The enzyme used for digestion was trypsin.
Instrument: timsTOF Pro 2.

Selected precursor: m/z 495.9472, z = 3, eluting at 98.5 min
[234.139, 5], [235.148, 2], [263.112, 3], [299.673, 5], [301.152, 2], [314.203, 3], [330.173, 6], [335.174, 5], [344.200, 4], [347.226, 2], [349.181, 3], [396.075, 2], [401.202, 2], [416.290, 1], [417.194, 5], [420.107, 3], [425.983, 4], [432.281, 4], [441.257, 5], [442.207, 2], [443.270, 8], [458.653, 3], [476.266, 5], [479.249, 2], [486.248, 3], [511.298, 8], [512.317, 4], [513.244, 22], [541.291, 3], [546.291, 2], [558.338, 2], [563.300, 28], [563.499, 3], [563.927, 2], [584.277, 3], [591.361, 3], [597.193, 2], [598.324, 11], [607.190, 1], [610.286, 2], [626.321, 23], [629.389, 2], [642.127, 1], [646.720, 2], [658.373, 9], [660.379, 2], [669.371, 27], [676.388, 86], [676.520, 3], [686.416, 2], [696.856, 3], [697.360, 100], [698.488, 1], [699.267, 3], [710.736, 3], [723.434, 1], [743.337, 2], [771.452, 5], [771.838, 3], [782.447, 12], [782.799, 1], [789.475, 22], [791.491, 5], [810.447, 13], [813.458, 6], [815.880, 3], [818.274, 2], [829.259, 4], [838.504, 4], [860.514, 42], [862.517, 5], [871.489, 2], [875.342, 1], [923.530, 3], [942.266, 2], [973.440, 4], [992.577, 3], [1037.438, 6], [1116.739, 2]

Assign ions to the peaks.
347.226 is y3, 476.266 is y4, 563.300 is y5, 676.388 is y6, 789.475 is y7, 860.514 is y8, 513.244 is b5, 626.321 is b6, 697.360 is b7, 349.181 is b7^2+, 810.447 is b8, 923.530 is b9, 658.373 is y6-H2O, 771.452 is y7-H2O, 669.371 is a7, 782.447 is a8, 417.194 is internal SEIS

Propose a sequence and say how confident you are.
- SGRDPLAILSEISK | confident, 99%